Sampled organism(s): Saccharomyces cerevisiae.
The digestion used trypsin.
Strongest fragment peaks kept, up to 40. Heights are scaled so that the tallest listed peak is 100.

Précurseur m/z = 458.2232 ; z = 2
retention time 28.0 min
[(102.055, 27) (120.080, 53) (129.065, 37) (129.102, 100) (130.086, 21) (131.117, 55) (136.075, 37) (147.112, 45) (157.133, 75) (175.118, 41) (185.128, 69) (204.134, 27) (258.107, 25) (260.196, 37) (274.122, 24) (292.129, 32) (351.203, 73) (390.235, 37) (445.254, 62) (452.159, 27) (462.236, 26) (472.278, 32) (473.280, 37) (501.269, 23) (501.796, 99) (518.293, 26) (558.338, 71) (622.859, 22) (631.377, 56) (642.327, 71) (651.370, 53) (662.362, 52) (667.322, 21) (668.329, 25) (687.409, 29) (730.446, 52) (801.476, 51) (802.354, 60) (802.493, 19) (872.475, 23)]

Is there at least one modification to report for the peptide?
Yes. Mods: carbamidomethylation on C2.

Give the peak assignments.
147.112 y1+ +K, 204.134 y2+ +G, 351.203 y3+ +F, 642.327 y5+ +YQ, 802.354 y6+ +C(+57.02), 274.122 b2+ +LC(+57.02), 129.102 y1-H2O+, 130.086 y1-NH3+, 462.236 y4-NH3+, 452.159 internal C(+57.02)YQ, 120.080 Imm-F, 136.075 Imm-Y

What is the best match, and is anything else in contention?
LC(+57.02)YQFGK (confidence 99%)

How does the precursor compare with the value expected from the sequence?
The deviation from the calculated m/z of 458.2233 is -0.2 ppm.

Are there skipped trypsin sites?
None present.

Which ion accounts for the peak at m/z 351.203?
m/z 351.203 is identified as y3+, representing the last 3 residues (FGK), charge 1+.